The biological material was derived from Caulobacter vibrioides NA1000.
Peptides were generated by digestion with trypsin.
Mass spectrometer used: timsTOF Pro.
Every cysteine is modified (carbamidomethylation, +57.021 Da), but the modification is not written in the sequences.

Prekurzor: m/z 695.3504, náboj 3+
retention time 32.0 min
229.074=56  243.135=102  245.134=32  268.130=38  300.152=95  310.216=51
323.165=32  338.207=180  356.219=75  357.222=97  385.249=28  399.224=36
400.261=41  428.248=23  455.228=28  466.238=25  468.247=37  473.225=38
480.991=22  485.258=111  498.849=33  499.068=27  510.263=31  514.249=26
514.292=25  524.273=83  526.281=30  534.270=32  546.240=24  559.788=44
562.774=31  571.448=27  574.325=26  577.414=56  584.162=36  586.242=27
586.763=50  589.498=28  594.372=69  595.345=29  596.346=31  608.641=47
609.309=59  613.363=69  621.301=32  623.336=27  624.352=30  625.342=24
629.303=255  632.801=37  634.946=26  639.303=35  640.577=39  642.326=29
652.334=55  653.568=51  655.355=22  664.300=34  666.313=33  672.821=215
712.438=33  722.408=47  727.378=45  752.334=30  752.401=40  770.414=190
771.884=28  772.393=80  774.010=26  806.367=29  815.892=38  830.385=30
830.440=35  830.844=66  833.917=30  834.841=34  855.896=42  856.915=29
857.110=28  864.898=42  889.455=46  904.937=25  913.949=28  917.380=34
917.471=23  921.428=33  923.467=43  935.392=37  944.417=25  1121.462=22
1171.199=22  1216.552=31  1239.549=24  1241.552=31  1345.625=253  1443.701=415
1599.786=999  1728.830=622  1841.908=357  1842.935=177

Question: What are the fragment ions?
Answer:
| m/z | ion |
|---|---|
| 400.261 | y3 |
| 770.414 | y7 |
| 629.303 | y11^2+ |
| 672.821 | y12^2+ |
| 1443.701 | y13 |
| 771.884 | y14^2+ |
| 1599.786 | y15 |
| 1728.830 | y16 |
| 864.898 | y16^2+ |
| 1841.908 | y17 |
| 652.334 | y18^3+ |
| 243.135 | b2 |
| 356.219 | b3 |
| 485.258 | b4 |
| 655.355 | y6-H2O |
| 752.401 | y7-H2O |
| 664.300 | y12-NH3^2+ |
| 855.896 | y16-H2O^2+ |
| 338.207 | b3-H2O |
| 524.273 | b5-H2O |
| 623.336 | b6-H2O |
| 722.408 | b7-H2O |
| 399.224 | internal LEGV |

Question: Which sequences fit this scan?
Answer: ELLEGVVSPENM(ox)PTGDRPK
Assignment confidence: 99%